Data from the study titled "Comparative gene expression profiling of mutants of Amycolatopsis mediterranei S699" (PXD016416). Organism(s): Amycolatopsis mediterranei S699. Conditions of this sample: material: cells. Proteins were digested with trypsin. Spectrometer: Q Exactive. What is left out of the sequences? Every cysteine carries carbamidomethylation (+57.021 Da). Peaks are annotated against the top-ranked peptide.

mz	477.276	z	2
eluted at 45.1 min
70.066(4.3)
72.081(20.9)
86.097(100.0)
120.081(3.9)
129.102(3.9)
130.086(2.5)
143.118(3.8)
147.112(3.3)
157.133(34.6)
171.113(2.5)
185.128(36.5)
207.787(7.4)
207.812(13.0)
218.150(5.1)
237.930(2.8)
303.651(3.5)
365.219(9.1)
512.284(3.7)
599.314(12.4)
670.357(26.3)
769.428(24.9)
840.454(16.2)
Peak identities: y1+ +K 147.112 | y2+ +A 218.150 | y3+ +F 365.219 | y4+ +F 512.284 | y5+ +S 599.314 | y6+ +A 670.357 | y7+ +V 769.428 | y8+ +A 840.454 | b2+ +IA 185.128 | y1-H2O+ 129.102 | y1-NH3+ 130.086 | a2+ 157.133 | internal AV-CO 143.118 | internal AV 171.113 | imm V 72.081 | imm L/I 86.097 | imm F 120.081
Top hit: IAVASFFAK
ID confidence: 0.99
Runners-up: none found
Elemental formula: C47H72N10O11 | Matched intensity: 91% | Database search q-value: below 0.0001 | Protein match: Broad-specificity linear acyl-CoA dehydrogenase FadE5 (RAM_47165, A0A9R0P7N1) | Protein positions: 575-583 | Precursor neutral mass: 952.537 Da